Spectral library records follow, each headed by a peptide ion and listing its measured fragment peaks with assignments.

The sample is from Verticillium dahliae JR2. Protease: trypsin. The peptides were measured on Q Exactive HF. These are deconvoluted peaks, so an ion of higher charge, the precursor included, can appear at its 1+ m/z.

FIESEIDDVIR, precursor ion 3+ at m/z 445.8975
* 102.056; 9 immonium E
* 103.040; 2
* 110.072; 3
* 112.087; 1 immonium R-17
* 116.071; 1
* 116.490; 1
* 120.081; 34 immonium F
* 129.055; 2
* 129.102; 10
* 130.050; 2
* 130.086; 2
* 136.075; 5
* 140.144; 2
* 147.113; 2
* 149.045; 7
* 150.045; 3
* 156.113; 2
* 158.092; 6 y1-17
* 167.056; 10
* 168.056; 2
* 171.113; 2
* 175.119; 38 y1
* 181.060; 2
* 185.055; 7
* 185.163; 2
* 187.107; 7 int DV-28
* 197.127; 8
* 199.071; 11 int ES-18
* 201.123; 3 int ID-28
* 203.066; 2 int DD-28
* 215.102; 3 int DV
* 215.138; 2 int IE-28
* 217.082; 8 int ES
* 222.956; 4
* 223.063; 1
* 225.043; 2
* 226.044; 2
* 229.118; 5 int ID
* 231.061; 6 int DD
* 233.140; 2
* 233.165; 52 a2
* 235.117; 6
* 243.133; 6 int IE
* 261.160; 38 b2
* 271.176; 12 y2-17
* 277.117; 6
* 288.169; 2
* 288.203; 50 y2
* 312.154; 3
* 328.114; 18
* 328.176; 2
* 330.128; 6 int DDV
* 342.019; 11
* 346.131; 9
* 359.028; 31
* 360.029; 100
* 365.195; 4
* 372.191; 2 b3-18
* 387.271; 51 y3
* 390.204; 16 b3
* 413.201; 2
* 430.089; 9
* 431.232; 2
* 443.211; 1 int IDDV
* 459.223; 13 b4-18
* 475.184; 2
* 477.233; 5 b4
* 493.192; 6
* 502.298; 58 y4
* 528.295; 10
* 556.293; 2
* 578.280; 2 a5
* 588.269; 9 b5-18
* 599.310; 12 y5-18
* 606.273; 4 b5
* 617.326; 99 y5
* 712.391; 1
* 730.408; 5 y6
Match confidence: 99%

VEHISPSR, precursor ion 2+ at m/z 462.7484
* 72.081; 10 immonium V
* 84.081; 3
* 86.097; 1 immonium L/I
* 102.055; 1 immonium E
* 110.072; 32 immonium H
* 112.087; 1 immonium R-17
* 129.102; 4
* 138.066; 3
* 149.045; 1
* 156.077; 1
* 158.092; 1 y1-17
* 167.055; 1
* 175.119; 8 y1
* 201.124; 15 a2
* 221.103; 1
* 223.156; 17 int HI-28
* 229.119; 5 b2
* 249.099; 8 int EH-18
* 251.150; 13 int HI
* 267.109; 8 int EH
* 295.104; 1
* 338.182; 2 a3
* 339.685; 2 y6-18^2
* 341.016; 1
* 342.174; 2 y3-17
* 348.166; 4 b3-18
* 359.028; 16
* 359.203; 9 y3
* 366.177; 31 b3
* 380.190; 1 int EHI
* 429.087; 5
* 429.211; 1 y4-17
* 445.232; 1
* 446.236; 61 y4
* 451.262; 1
* 479.258; 3 b4
* 559.321; 49 y5
* 566.290; 1 b5
* 696.379; 100 y6
* 807.414; 7 y7-18
* 825.422; 9 y7
* 924.506; 22
Match confidence: 99%